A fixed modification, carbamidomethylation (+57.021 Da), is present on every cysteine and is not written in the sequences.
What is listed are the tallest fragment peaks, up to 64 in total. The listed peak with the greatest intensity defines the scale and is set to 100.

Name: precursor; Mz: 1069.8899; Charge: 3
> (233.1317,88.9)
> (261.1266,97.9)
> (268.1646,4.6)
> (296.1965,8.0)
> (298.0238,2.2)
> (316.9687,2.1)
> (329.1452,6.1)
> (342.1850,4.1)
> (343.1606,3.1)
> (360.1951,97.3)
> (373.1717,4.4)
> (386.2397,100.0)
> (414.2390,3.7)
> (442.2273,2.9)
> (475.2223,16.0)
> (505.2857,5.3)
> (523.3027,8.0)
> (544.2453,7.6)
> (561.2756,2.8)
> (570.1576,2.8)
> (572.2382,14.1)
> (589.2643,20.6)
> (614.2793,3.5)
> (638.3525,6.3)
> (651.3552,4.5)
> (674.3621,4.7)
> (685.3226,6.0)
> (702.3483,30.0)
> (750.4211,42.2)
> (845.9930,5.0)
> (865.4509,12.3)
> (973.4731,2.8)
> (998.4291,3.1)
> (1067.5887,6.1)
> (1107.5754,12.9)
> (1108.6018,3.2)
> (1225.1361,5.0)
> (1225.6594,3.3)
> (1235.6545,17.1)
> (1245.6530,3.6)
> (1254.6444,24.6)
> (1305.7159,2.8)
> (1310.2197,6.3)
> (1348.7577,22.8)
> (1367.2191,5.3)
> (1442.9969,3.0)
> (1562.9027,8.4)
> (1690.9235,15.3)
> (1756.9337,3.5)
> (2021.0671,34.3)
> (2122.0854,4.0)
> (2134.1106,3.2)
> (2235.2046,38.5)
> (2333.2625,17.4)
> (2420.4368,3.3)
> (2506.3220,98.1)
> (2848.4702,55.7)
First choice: M[Oxidation]LVDNLGDVTITNDGATILKEIDVQHPAAK
Estimated confidence: confident
Molecular formula: C138H231N37O48S | Error: -0.4 ppm | Explained intensity: 89% | Bonds covered: 19 of 29 | Precursor neutral mass: 3206.648 Da
Identified fragments: 233.1317 = a_2, 261.1266 = b_2, 296.1965 = b_3-CH4SO, 329.1452 = int(VDN), 342.1850 = b_3-H2O, 343.1606 = int(DNL), 360.1951 = b_3, 373.1717 = int(GDVT), 386.2397 = y_4, 442.2273 = int(LVDN), 475.2223 = b_4, 523.3027 = y_5, 572.2382 = b_5-NH3, 589.2643 = b_5, 638.3525 = b_6-CH4SO, 651.3552 = y_6, 685.3226 = b_6-NH3, 702.3483 = b_6, 750.4211 = y_7, 845.9930 = y_16(2+), 865.4509 = y_8, 973.4731 = b_9, 1067.5887 = y_20(2+), 1107.5754 = y_10, 1225.1361 = y_23(2+), 1235.6545 = y_11, 1310.2197 = y_25(2+), 1348.7577 = y_12, 1367.2191 = y_26(2+), 1562.9027 = y_14, 1690.9235 = y_16, 2021.0671 = y_19, 2134.1106 = y_20, 2235.2046 = y_21, 2506.3220 = y_24, 2848.4702 = y_27

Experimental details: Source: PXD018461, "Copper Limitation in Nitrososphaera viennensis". Organism: Nitrososphaera viennensis EN76. Cleaved with trypsin. MS instrument: Q Exactive Plus. Where isotope peaks gave a fragment's charge, it was converted to its singly charged m/z.